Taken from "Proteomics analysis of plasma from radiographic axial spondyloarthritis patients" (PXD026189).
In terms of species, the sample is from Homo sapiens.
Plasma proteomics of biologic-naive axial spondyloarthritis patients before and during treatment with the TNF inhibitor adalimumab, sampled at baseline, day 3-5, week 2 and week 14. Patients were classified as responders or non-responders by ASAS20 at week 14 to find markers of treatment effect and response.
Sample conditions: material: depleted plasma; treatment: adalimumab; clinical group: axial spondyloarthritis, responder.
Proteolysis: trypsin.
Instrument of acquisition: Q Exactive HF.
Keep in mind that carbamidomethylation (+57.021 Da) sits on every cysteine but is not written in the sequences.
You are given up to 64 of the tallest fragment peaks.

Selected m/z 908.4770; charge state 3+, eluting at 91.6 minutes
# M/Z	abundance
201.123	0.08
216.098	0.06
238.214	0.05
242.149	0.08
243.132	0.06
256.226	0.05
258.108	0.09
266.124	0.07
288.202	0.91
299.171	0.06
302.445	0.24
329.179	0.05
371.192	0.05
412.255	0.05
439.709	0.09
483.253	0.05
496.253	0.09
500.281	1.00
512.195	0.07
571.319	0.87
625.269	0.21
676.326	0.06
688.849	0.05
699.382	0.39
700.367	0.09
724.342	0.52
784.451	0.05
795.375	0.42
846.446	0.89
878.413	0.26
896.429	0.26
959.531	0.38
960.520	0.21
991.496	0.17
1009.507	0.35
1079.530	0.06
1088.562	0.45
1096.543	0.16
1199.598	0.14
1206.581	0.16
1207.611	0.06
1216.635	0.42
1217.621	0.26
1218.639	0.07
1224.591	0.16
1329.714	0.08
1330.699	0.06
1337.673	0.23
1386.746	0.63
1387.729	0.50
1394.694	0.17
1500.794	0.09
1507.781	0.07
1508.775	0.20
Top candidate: HQMDLVATLSQLGLQELFQAPDLR 99%
Calculated monoisotopic mass: 2722.4112 Da
Precursor error: -0.8 ppm
Share of listed intensity explained: 84%
Cleavages seen: 19 of 23
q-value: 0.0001
Neutral mass: 2722.409 Da
Order not fixed by the main ion series: H1-Q2, M3-D4, P21-D22, L23-R24
Peaks accounted for:
288.20 y2
500.28 y4
571.32 y5
699.38 y6
846.45 y7
959.53 y8
1088.56 y9
1216.64 y10
1329.71 y11
1386.75 y12
266.12 b2
512.20 b4
625.27 b5
724.34 b6
795.38 b7
896.43 b8
1009.51 b9
1096.54 b10
1224.59 b11
1337.67 b12
1394.69 b13
1507.78 b14
1218.64 b22++
483.25 y4-NH3
1199.60 y10-NH3
878.41 b8-H2O
439.71 b8-H2O++
991.50 b9-H2O
496.25 b9-H2O++
1079.53 b10-NH3
1206.58 b11-H2O
688.85 b13-H2O++
201.12 int. LS
216.10 int. SQ
242.15 int. QL
243.13 int. EL
258.11 int. QE
299.17 int. QLG
329.18 int. LSQ
371.19 int. LQE
412.26 int. QLGL